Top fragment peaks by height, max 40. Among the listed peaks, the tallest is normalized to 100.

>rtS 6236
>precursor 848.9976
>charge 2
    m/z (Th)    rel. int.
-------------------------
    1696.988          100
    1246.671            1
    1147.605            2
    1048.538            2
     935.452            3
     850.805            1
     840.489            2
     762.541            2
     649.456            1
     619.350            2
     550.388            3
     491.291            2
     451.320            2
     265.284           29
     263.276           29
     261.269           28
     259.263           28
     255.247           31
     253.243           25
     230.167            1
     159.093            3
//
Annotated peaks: 451.320 -> y1 +K(tmtpro); 550.388 -> y2 +V; 649.456 -> y3 +V; 762.541 -> y4 +I; 491.291 -> b1 +(tmtpro)-W; 619.350 -> b2 +Q; 935.452 -> b5 +SND; 1048.538 -> b6 +I; 1147.605 -> b7 +V; 1246.671 -> b8 +V; 840.489 -> prec-NH3++; 1696.988 -> prec; 159.093 -> immonium W
Top candidate: (tmtpro)-WQSNDIVVK(tmtpro) (confidence 0.90)
Matched intensity: 42%
Bond coverage: 6 of 8
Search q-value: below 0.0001
Protein match: Scaffold protein ILK (ilk, C0SSX9)
Position in protein: 212-220
Organism: Cricetulus griseus
Observed mass: 1695.981 Da
Order not shown by the fragments: S3-D5

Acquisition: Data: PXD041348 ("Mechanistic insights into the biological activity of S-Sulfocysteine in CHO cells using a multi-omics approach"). Sampled organism(s): Cricetulus griseus. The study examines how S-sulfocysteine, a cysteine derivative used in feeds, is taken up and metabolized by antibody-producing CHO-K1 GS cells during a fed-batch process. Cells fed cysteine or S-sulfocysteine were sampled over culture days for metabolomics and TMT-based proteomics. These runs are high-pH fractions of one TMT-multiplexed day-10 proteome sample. Conditions of this sample: run type: fraction series; strain: CHO-K1 GS; material: cells; extract: tryptic peptides, high pH reversed-phase fraction; fraction: fraction 3. The protein sample was treated with trypsin for digestion. MS instrument: timsTOF Pro.